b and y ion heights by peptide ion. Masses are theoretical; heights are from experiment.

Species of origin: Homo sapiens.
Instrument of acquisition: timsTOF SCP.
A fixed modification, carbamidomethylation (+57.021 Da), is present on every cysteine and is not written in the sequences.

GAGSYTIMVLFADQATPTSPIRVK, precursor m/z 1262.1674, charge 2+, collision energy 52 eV
612.42, int 65 (y5)
650.31, int 92 (b7)
699.45, int 65 (y6)
897.55, int 87 (y8)
998.60, int 100 (y9)

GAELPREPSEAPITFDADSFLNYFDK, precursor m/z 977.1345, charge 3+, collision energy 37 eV
262.14, int 88 (y2)
371.19, int 88 (b4)
409.21, int 62 (y3)
569.28, int 100 (b11^2)
572.27, int 57 (y4)
610.29, int 99 (y10^2)
617.81, int 63 (b12^2)
674.35, int 73 (b13^2)
686.31, int 29 (y5)
724.87, int 65 (b14^2)
741.33, int 60 (y12^2)
753.39, int 72 (b7)
798.41, int 52 (b15^2)
799.40, int 50 (y6)
850.44, int 32 (b8)
891.44, int 32 (b17^2)
896.93, int 63 (y15^2)
932.44, int 42 (y16^2)
937.47, int 63 (b9)
946.47, int 40 (y7)
948.95, int 61 (b18^2)
1033.50, int 44 (y8)
1066.00, int 74 (b20^2)
1066.52, int 21 (b10)
1137.55, int 52 (b11)
1148.53, int 52 (y9)
1219.56, int 61 (y10)
1261.10, int 52 (b23^2)
1334.59, int 58 (y11)
1347.69, int 39 (b13)
1481.66, int 22 (y12)

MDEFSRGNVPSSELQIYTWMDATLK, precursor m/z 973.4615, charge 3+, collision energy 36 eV
361.24, int 100 (y3)
432.28, int 63 (y4)
518.73, int 62 (b9^2)
547.31, int 75 (y5)
610.77, int 58 (b11^2)
678.35, int 47 (y6)
685.34, int 64 (y11^2)
718.81, int 86 (b13^2)
766.32, int 32 (b6)
775.35, int 63 (b14^2)
839.38, int 64 (b15^2)
864.43, int 52 (y7)
895.92, int 60 (b16^2)
937.38, int 29 (b8)
941.97, int 71 (y16^2)
965.48, int 68 (y8)
977.45, int 64 (b17^2)
991.50, int 39 (y17^2)
1027.98, int 53 (b18^2)
1036.45, int 29 (b9)
1128.54, int 33 (y9)

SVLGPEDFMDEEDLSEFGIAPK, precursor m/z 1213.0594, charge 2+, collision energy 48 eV
244.17, int 55 (y2)
300.19, int 100 (b3)
315.20, int 55 (y3)
485.31, int 20 (y5)
583.31, int 63 (b6)
632.38, int 70 (y6)
698.34, int 50 (b7)
845.40, int 52 (b8)
848.45, int 74 (y8)
961.54, int 35 (y9)
1076.56, int 10 (y10)

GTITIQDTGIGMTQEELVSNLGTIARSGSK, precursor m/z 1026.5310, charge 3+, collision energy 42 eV
486.29, int 89 (b5)
729.38, int 45 (b7)
876.49, int 100 (y9)
1000.53, int 75 (b10)
1039.53, int 34 (y20^2)
1232.62, int 67 (y24^2)

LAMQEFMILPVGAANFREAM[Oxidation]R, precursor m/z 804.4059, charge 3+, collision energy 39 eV
316.17, int 21 (b3)
393.19, int 49 (y3)
444.23, int 53 (b4)
569.77, int 73 (y10^2)
573.27, int 42 (b5)
667.84, int 100 (y12^2)
720.34, int 31 (b6)
724.38, int 57 (y13^2)
780.92, int 57 (y14^2)
846.44, int 52 (y15^2)
851.38, int 24 (b7)
919.97, int 57 (y16^2)
964.46, int 37 (b8)
984.50, int 38 (y17^2)
1010.01, int 18 (b18^2)
1048.52, int 27 (y18^2)

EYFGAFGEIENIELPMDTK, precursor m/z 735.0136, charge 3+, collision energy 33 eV
248.16, int 19 (y2)
293.11, int 20 (b2)
363.19, int 38 (y3)
417.21, int 17 (y7^2)
440.18, int 26 (b3)
494.23, int 26 (y4)
497.20, int 15 (b4)
568.24, int 36 (b5)
591.28, int 100 (y5)
704.36, int 26 (y6)
715.31, int 30 (b6)
772.33, int 27 (b7)
818.40, int 27 (y14^2)
833.41, int 57 (y7)
853.92, int 23 (y15^2)
901.37, int 38 (b8)
946.49, int 3 (y8)
955.96, int 17 (y17^2)
1014.46, int 17 (b9)
1060.53, int 15 (y9)
1143.50, int 26 (b10)
1189.58, int 13 (y10)
1257.54, int 12 (b11)

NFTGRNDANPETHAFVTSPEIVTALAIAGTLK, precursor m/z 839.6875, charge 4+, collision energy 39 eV
260.20, int 59 (y2)
361.24, int 49 (y3)
418.27, int 74 (y4)
489.30, int 57 (y5)
602.39, int 67 (y6)
673.42, int 49 (y7)
698.92, int 44 (y14^2)
727.82, int 47 (b13^2)
763.34, int 52 (b14^2)
786.51, int 31 (y8)
842.50, int 5 (y17^2)
857.55, int 100 (y9)
886.41, int 58 (b16^2)
936.93, int 34 (b17^2)
958.59, int 65 (y10)
980.45, int 43 (b18^2)
1057.66, int 19 (y11)
1093.50, int 88 (b20^2)
1150.04, int 32 (b21^2)
1199.57, int 32 (b22^2)
1285.62, int 28 (b24^2)

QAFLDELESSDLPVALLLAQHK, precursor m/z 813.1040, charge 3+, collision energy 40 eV
284.17, int 26 (y2)
347.17, int 33 (b3)
412.23, int 22 (y3)
460.26, int 3 (b4)
483.27, int 44 (y4)
545.34, int 100 (y10^2)
575.28, int 41 (b5)
596.35, int 29 (y5)
601.88, int 49 (y11^2)
659.40, int 38 (y12^2)
702.91, int 36 (y13^2)
704.33, int 38 (b6)
709.44, int 25 (y6)
746.43, int 26 (y14^2)
810.95, int 29 (y15^2)
817.41, int 22 (b7)
822.52, int 35 (y7)
867.49, int 22 (y16^2)
893.56, int 22 (y8)
946.45, int 22 (b8)
989.53, int 46 (y18^2)
1033.48, int 6 (b9)
1046.07, int 22 (y19^2)
1089.68, int 24 (y10)
1235.54, int 17 (b11)
1348.63, int 26 (b12)

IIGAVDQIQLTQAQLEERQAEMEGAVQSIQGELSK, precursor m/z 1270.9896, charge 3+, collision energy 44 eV
355.23, int 55 (b4)
454.30, int 100 (b5)
476.27, int 90 (y4)
533.29, int 96 (y5)
569.33, int 82 (b6)
661.35, int 44 (y6)
697.39, int 55 (b7)
810.47, int 61 (b8)
861.47, int 71 (y8)
989.53, int 51 (y9)
1051.61, int 43 (b10)
1088.59, int 65 (y10)
1152.66, int 37 (b11)
1159.63, int 29 (y11)
1326.67, int 46 (b24^2)
1475.75, int 18 (b27^2)
1476.74, int 18 (y14)

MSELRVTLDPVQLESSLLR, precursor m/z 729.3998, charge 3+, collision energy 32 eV
409.24, int 100 (y7^2)
473.27, int 68 (y8^2)
488.32, int 71 (y4)
571.80, int 95 (b10^2)
575.35, int 72 (y5)
704.39, int 50 (y6)
817.48, int 18 (y7)
893.46, int 34 (b16^2)
930.51, int 34 (b8)
945.54, int 24 (y8)
1044.60, int 46 (y9)
1045.53, int 45 (b9)
1142.59, int 42 (b10)

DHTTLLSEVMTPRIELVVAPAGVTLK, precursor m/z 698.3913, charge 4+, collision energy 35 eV
253.09, int 23 (b2)
361.24, int 17 (y3)
378.73, int 27 (y8^2)
455.19, int 37 (b4)
517.33, int 23 (y5)
568.27, int 27 (b5)
588.37, int 100 (y6)
598.87, int 51 (y12^2)
681.36, int 28 (b6)
685.42, int 24 (y7)
756.46, int 3 (y8)
768.39, int 16 (b7)
832.51, int 28 (y16^2)
855.53, int 7 (y9)
862.44, int 22 (b15^2)
897.43, int 11 (b8)
898.03, int 23 (y17^2)
918.98, int 36 (b16^2)
954.60, int 16 (y10)
968.51, int 37 (b17^2)
996.50, int 20 (b9)
1012.08, int 3 (y19^2)
1018.05, int 32 (b18^2)
1127.54, int 16 (b10)

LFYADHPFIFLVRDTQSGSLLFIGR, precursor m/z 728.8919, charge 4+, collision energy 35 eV
374.18, int 10 (b6^2)
492.29, int 92 (y4)
605.38, int 24 (y5)
844.40, int 100 (b7)
862.51, int 89 (y8)
949.55, int 87 (y9)